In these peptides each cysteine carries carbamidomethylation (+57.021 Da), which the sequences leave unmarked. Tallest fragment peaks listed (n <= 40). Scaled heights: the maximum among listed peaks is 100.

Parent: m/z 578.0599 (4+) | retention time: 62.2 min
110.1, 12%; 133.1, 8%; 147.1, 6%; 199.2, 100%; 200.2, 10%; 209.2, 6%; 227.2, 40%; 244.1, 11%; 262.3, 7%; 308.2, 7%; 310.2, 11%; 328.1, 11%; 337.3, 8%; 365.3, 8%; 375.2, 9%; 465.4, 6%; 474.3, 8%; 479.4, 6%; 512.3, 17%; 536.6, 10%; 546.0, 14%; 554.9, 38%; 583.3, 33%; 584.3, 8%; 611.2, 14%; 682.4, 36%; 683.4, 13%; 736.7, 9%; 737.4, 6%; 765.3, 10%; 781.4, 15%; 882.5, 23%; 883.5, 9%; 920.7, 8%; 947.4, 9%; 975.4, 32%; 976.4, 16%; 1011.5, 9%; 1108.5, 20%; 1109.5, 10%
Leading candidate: LIDQTEHPGPLPETVVAHLDK - 0.99
Calculated monoisotopic mass: 2308.2063 Da; Matched intensity: 78%; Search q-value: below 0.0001
Explained peaks: 147.1 is y1, 262.3 is y2, 375.2 is y3, 512.3 is y4, 583.3 is y5, 682.4 is y6, 781.4 is y7, 882.5 is y8, 1011.5 is y9, 1108.5 is y10, 554.9 is y10^2, 611.2 is y11^2, 736.7 is y14^2, 920.7 is y17^2, 227.2 is b2, 765.3 is b14^2, 244.1 is y2-18, 975.4 is y18-18^2, 209.2 is b2-18, 199.2 is a2, 110.1 is imm(H), 584.3 is y5 M+1, 683.4 is y6 M+1, 883.5 is y8 M+1, 1109.5 is y10 M+1

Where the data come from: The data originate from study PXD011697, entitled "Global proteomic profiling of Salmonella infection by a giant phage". Derived from Salmonella phage SPN3US. Conditions of this sample: material: cells; medium: M9CA medium with glucose. Digestion protease: trypsin. Tandem mass spectra were obtained on Orbitrap Fusion Lumos. Low-resolution MS/MS; allow 0.5 m/z on fragment masses.